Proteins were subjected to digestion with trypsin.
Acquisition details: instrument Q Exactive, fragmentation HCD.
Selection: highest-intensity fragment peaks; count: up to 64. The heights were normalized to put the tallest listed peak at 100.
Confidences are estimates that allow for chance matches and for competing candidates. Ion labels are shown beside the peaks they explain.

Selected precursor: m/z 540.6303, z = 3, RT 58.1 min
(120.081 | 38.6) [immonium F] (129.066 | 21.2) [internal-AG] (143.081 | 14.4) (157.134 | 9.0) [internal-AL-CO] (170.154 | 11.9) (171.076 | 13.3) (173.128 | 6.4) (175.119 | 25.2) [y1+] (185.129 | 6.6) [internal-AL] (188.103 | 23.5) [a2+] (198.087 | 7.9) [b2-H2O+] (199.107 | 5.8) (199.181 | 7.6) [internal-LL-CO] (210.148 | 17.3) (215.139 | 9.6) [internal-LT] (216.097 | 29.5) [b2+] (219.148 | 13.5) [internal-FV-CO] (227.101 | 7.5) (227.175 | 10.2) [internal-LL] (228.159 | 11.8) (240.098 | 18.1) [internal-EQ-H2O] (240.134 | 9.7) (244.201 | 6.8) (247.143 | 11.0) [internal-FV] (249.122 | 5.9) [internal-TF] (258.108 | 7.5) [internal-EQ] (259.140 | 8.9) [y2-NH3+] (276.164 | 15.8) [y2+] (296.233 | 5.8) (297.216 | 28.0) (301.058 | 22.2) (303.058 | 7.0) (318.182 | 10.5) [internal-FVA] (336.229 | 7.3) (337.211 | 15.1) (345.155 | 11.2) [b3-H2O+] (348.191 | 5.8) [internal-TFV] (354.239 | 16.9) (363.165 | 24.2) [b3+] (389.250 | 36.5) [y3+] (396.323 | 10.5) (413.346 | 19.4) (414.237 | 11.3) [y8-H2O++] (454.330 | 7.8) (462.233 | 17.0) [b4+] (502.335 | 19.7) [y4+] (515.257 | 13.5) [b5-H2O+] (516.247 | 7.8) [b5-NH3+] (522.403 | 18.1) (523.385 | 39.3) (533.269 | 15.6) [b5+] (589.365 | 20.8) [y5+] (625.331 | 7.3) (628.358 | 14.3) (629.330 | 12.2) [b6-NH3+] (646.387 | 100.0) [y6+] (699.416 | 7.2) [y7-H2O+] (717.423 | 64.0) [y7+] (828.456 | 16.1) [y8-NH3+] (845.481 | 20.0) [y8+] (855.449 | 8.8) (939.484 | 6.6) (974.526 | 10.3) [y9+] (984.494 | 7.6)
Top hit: NTFVALEQAGSLLTR
Conf.: almost certain
Modifications: none | Precursor error: +0.7 ppm | Cleavages seen: 13 of 14